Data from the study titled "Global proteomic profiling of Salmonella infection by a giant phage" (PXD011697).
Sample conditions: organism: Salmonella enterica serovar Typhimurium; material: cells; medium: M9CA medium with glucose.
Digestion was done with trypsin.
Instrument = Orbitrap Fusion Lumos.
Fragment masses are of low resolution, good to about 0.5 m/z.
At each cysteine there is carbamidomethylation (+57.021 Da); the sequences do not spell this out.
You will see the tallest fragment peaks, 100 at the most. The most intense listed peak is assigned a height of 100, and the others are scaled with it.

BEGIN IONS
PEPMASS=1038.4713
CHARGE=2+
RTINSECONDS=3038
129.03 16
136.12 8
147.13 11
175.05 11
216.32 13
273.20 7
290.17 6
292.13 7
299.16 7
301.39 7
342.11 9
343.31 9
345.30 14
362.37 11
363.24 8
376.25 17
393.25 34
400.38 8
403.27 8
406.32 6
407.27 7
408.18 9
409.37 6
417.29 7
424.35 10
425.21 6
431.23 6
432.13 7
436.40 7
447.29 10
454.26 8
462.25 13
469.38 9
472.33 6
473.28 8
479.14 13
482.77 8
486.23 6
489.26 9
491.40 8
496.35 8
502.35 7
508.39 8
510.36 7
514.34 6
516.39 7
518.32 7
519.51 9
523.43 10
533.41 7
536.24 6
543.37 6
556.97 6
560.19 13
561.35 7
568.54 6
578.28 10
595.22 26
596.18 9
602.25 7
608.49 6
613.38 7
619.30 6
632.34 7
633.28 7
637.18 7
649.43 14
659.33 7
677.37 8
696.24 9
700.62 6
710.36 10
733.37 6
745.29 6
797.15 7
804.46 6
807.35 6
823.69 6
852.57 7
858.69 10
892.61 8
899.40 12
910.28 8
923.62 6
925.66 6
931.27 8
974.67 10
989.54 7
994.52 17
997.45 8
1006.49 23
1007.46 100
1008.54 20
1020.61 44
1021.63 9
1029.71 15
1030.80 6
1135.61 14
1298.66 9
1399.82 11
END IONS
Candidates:
1) SQGSM(ox)AVTYKPLSDSDW(diox)R (90%)
Theoretical neutral mass: 2074.9266 Da
Mass error: +0.7 ppm
Intensity explained: 41%
Cleavages seen: 13 of 17
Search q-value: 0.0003
Residues the ladder does not order: S1-Q2, S4-A6, L12-S13
Ions assigned:
- y(1), 175.05
- y(2), 393.25
- y(3), 508.39
- y(4), 595.22
- y(5), 710.36
- y(7), 910.28
- y(8), 1007.46
- y(9), 1135.61
- y(10), 1298.66
- y(11), 1399.82
- y(16)(2+), 931.27
- b(2), 216.32
- b(3), 273.20
- b(6), 578.28
- b(7), 677.37
- y(2)-NH3, 376.25
- y(8)-H2O, 989.54
- b(4)-H2O, 342.11
- b(4)-NH3, 343.31
- b(5)-H2O, 489.26
- b(6)-H2O, 560.19
- b(7)-H2O, 659.33
- a(5), 479.14
- a(7), 649.43
- parent-H2O(2+), 1029.71
- imm Y, 136.12
- y(4) isotope, 596.18
- y(8) isotope, 1008.54